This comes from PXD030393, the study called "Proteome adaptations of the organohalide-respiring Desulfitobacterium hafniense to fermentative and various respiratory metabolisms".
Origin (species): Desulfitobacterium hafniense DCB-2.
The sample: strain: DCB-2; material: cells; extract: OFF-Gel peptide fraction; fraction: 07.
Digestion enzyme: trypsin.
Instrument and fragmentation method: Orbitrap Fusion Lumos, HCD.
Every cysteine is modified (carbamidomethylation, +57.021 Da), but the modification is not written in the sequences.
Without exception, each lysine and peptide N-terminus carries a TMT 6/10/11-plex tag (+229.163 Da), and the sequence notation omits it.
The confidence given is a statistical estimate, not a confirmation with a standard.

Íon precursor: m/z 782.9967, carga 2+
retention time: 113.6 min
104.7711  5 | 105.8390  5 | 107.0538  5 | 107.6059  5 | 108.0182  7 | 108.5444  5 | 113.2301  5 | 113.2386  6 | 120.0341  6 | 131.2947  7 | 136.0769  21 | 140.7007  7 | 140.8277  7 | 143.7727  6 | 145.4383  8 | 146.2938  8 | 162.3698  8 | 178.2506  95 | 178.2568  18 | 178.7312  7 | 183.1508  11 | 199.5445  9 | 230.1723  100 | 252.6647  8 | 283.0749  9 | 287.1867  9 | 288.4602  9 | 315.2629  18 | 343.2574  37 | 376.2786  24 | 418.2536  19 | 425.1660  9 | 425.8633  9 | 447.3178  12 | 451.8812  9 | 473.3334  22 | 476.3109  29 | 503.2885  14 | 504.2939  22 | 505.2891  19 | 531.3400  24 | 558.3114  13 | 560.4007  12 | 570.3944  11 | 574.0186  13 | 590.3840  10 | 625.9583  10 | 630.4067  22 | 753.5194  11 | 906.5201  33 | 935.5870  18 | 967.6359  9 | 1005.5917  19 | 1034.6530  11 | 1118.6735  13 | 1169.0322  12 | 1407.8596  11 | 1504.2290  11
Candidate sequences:
- STLVFEVLAK (prob. 0.99)
Elemental formula: C68[13C]8H127N13[15N]2O19
Calculated mass: 1563.9642 Da
Precursor error: +9.4 ppm
Explained intensity: 34%
Species: Desulfitobacterium hafniense
Measured neutral mass: 1563.979 Da
Residues whose order the peaks leave open: S1-T2, F5-E6
What each peak is:
- tag ion, 230.1723
- y1, 376.2786
- b2, 418.2536
- y2, 447.3178
- b3, 531.3400
- y3, 560.4007
- b4, 630.4067
- b6, 906.5201
- y6, 935.5870
- b7, 1005.5917
- y7, 1034.6530
- b8, 1118.6735